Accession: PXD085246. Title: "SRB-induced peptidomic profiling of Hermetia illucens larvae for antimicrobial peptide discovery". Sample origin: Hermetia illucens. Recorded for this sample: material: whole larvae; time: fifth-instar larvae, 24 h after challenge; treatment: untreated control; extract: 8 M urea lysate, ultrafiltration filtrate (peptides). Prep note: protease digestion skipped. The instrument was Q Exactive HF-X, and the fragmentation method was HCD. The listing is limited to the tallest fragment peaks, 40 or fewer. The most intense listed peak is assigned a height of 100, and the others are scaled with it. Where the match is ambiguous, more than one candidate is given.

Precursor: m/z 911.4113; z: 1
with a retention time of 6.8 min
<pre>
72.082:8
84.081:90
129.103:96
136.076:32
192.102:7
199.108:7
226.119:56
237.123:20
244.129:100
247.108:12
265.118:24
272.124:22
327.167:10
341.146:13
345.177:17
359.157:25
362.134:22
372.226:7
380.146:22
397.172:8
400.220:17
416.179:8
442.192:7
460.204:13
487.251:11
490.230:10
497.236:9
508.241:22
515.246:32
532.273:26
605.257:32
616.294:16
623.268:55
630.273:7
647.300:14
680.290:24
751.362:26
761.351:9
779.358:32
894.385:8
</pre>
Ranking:
#1 YTDKDGVN | 99%
Modified residues: none
Formula: C38H58N10O16
Error: +0.9 ppm
Intensity explained: 62%
Cleavages seen: 6 of 7
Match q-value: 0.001
Organism: Hermetia illucens
Precursor neutral mass: 910.404 Da
Fragment annotation: {"532.27": "y5", "647.30": "y6", "265.12": "b2", "380.15": "b3", "508.24": "b4", "623.27": "b5", "680.29": "b6", "779.36": "b7", "515.25": "y5-NH3", "630.27": "y6-NH3", "490.23": "b4-H2O", "605.26": "b5-H2O", "761.35": "b7-H2O", "237.12": "a2", "751.36": "a7", "894.39": "parent-NH3", "272.12": "DGV internal", "327.17": "TDK-H2O internal", "345.18": "TDK internal", "359.16": "DKD internal", "400.22": "KDGV internal", "416.18": "DKDG internal", "460.20": "TDKD internal", "72.08": "imm. V", "84.08": "imm. K-NH3", "136.08": "imm. Y"}